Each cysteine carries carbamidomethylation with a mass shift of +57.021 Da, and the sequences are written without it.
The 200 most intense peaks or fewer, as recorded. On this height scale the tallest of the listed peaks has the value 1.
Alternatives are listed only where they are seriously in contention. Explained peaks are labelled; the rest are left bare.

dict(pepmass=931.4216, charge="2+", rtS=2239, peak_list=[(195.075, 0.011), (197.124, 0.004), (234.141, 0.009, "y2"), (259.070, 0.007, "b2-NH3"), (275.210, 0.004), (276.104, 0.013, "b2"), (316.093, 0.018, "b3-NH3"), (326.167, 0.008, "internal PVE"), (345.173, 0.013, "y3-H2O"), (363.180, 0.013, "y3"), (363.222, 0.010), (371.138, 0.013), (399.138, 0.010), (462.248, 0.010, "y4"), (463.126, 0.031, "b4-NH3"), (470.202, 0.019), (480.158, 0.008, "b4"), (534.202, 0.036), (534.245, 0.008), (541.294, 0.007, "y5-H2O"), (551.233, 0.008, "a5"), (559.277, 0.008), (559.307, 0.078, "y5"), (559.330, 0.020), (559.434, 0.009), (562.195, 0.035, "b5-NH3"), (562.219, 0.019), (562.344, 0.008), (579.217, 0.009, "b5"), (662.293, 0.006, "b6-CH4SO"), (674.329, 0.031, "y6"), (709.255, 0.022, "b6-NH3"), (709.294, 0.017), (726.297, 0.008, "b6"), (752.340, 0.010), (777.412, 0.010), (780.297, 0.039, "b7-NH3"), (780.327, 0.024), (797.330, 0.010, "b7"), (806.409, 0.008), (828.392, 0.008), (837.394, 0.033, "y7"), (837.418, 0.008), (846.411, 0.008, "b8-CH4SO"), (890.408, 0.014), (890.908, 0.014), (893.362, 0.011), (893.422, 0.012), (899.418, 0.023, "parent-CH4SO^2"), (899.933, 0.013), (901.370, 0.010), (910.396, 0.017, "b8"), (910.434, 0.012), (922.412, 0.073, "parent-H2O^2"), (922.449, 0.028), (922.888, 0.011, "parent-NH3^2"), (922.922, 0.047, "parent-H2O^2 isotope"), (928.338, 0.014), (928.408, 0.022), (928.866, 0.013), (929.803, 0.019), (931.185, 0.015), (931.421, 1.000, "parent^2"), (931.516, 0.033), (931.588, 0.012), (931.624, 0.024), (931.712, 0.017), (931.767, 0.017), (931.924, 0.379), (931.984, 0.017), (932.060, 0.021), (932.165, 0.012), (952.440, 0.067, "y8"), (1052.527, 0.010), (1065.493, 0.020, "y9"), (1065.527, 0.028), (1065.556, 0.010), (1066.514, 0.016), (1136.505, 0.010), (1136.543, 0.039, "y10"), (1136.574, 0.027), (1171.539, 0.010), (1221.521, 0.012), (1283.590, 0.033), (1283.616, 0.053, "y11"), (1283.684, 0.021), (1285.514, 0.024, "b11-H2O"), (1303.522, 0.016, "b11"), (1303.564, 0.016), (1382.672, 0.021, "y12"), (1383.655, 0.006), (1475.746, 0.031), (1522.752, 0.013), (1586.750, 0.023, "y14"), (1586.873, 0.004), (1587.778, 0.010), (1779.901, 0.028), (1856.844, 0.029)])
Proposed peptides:
  QM(ox)GM(ox)VFALDYDPVESK | very strong, 99%
Modifications: oxidation on M2 and oxidation on M4
Molecular formula: C81H124N18O28S2
Theoretical neutral mass: 1860.8274 Da
Explained intensity: 59%
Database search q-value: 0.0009
From protein: Pro-epidermal growth factor (Egf, P01132)
Protein's organism: Mus musculus
Neutral mass: 1860.829 Da
Residues the ladder does not order: Q1-M2, G3-M4, S15-K16

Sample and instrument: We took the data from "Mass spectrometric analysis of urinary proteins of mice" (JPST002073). Organism(s): Mus musculus. Digestion: trypsin. The measurements were made on TripleTOF 5600.